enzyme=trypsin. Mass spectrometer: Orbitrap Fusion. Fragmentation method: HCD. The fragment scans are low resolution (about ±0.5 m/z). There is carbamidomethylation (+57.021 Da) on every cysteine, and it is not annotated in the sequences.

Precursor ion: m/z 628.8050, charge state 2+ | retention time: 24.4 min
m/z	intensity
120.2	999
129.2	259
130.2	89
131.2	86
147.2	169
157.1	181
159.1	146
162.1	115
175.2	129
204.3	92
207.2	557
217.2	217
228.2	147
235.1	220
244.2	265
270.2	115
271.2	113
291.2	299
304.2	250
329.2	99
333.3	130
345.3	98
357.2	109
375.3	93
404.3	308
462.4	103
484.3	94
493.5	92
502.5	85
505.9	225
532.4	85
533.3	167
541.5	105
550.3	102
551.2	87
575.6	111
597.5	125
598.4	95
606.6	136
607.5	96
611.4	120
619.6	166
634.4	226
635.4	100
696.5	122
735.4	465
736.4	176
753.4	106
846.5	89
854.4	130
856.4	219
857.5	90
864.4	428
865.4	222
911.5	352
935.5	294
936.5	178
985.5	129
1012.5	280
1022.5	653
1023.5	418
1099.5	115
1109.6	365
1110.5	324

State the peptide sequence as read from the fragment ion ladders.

The precursor appears at m/z 628.8050 with charge 2+; its neutral mass is 1255.595 Da.

y-ion series, C-terminus onward, starting at 19.018 (water plus a proton):
y1 147.2: +128.2 = K/Q
y2 204.3: +57.1 = G
y3 291.2: +86.9 = S
y4 404.3: +113.1 = L/I
y5 533.3: +129.0 = E
y6 634.4: +101.1 = T
y7 735.4: +101.0 = T
y8 864.4: +129.0 = E
y9 935.5: +71.1 = A
y10 1022.5: +87.0 = S
y11 1109.6: +87.1 = S
Gap between the last y ion and the whole peptide (MH+): 147.0 = F

Assigned peptide FSSAETTELSGK, theoretical mass 1255.593 Da. These steps cannot tell L from I or K from Q.

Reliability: 0.99
Peaks accounted for: 147.2 y1, 204.3 y2, 291.2 y3, 404.3 y4, 533.3 y5, 634.4 y6, 735.4 y7, 864.4 y8, 935.5 y9, 1022.5 y10, 1109.6 y11, 235.1 b2, 129.2 y1-H2O, 846.5 y8-H2O, 217.2 b2-H2O, 304.2 b3-H2O, 375.3 b4-H2O, 207.2 a2, 635.4 y6 isotope, 736.4 y7 isotope, 865.4 y8 isotope, 936.5 y9 isotope, 1023.5 y10 isotope